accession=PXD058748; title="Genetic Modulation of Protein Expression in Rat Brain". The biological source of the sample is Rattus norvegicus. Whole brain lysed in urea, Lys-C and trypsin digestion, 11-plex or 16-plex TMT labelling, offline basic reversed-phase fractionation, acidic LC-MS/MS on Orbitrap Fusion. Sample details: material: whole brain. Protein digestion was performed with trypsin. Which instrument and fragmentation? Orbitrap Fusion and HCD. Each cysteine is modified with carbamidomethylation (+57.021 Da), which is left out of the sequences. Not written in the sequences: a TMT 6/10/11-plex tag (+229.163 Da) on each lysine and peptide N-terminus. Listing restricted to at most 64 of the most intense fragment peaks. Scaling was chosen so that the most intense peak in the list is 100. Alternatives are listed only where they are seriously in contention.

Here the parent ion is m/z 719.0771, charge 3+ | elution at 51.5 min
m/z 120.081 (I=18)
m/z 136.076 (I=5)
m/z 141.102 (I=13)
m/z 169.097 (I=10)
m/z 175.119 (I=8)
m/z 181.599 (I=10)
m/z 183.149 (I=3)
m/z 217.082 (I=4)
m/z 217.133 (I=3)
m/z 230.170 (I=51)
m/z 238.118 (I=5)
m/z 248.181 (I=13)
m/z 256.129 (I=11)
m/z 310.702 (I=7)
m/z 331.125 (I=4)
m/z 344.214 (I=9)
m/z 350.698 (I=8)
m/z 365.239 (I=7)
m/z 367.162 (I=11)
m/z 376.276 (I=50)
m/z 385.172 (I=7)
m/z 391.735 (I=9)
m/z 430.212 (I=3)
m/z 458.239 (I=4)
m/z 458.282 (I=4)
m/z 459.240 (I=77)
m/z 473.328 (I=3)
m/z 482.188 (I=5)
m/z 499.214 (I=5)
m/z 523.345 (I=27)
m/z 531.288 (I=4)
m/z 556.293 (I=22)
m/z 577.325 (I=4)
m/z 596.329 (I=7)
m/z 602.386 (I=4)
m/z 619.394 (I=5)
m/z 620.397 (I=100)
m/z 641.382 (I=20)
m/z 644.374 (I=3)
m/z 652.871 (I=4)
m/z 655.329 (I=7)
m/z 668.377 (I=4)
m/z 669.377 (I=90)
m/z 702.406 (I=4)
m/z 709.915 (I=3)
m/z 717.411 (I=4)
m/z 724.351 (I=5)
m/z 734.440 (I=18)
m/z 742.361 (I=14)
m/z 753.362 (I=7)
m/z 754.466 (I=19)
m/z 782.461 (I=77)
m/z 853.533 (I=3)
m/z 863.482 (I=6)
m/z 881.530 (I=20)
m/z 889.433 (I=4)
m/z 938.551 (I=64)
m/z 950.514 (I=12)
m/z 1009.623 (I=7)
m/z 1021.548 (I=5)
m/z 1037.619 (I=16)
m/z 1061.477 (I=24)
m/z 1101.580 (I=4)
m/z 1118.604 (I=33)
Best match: NDPLLVGVPASENPFK
Confidence: 0.99
Modified residues: only the fixed ones; Chemical formula: C93[13C]8H161N21[15N]2O28; Monoisotopic mass: 2154.2090 Da; Explained intensity: 81%; Bond coverage: 15 of 15; Protein: Guanine nucleotide-binding protein G(I)/G(S)/G(O) subunit gamma-7 (Gng7, P43425); Observed mass: 2154.209 Da; Order not shown by the fragments: none
Ion assignments:
m/z 120.081 (I=18) "imm. F"
m/z 136.076 (I=5) "?"
m/z 141.102 (I=13) "PA-CO internal"
m/z 169.097 (I=10) "PA internal"
m/z 175.119 (I=8) "?"
m/z 181.599 (I=10) "?"
m/z 183.149 (I=3) "?"
m/z 217.082 (I=4) "SE internal"
m/z 217.133 (I=3) "?"
m/z 230.170 (I=51) "whole tag"
m/z 238.118 (I=5) "PAS-H2O internal"
m/z 248.181 (I=13) "?"
m/z 256.129 (I=11) "PAS internal"
m/z 310.702 (I=7) "y3++"
m/z 331.125 (I=4) "SEN internal"
m/z 344.214 (I=9) "b1"
m/z 350.698 (I=8) "?"
m/z 365.239 (I=7) "?"
m/z 367.162 (I=11) "?"
m/z 376.276 (I=50) "y1"
m/z 385.172 (I=7) "PASE internal"
m/z 391.735 (I=9) "?"
m/z 430.212 (I=3) "?"
m/z 458.239 (I=4) "?"
m/z 458.282 (I=4) "?"
m/z 459.240 (I=77) "b2"
m/z 473.328 (I=3) "?"
m/z 482.188 (I=5) "?"
m/z 499.214 (I=5) "PASEN internal"
m/z 523.345 (I=27) "y2"
m/z 531.288 (I=4) "?"
m/z 556.293 (I=22) "b3"
m/z 577.325 (I=4) "?"
m/z 596.329 (I=7) "?"
m/z 602.386 (I=4) "y3-H2O"
m/z 619.394 (I=5) "?"
m/z 620.397 (I=100) "y3"
m/z 641.382 (I=20) "a4"
m/z 644.374 (I=3) "?"
m/z 652.871 (I=4) "?"
m/z 655.329 (I=7) "?"
m/z 668.377 (I=4) "?"
m/z 669.377 (I=90) "b4"
m/z 702.406 (I=4) "?"
m/z 709.915 (I=3) "?"
m/z 717.411 (I=4) "y4-NH3"
m/z 724.351 (I=5) "?"
m/z 734.440 (I=18) "y4"
m/z 742.361 (I=14) "?"
m/z 753.362 (I=7) "?"
m/z 754.466 (I=19) "a5"
m/z 782.461 (I=77) "b5"
m/z 853.533 (I=3) "a6"
m/z 863.482 (I=6) "y5"
m/z 881.530 (I=20) "b6"
m/z 889.433 (I=4) "?"
m/z 938.551 (I=64) "b7"
m/z 950.514 (I=12) "y6"
m/z 1009.623 (I=7) "a8"
m/z 1021.548 (I=5) "y7"
m/z 1037.619 (I=16) "b8"
m/z 1061.477 (I=24) "?"
m/z 1101.580 (I=4) "y8-NH3"
m/z 1118.604 (I=33) "y8"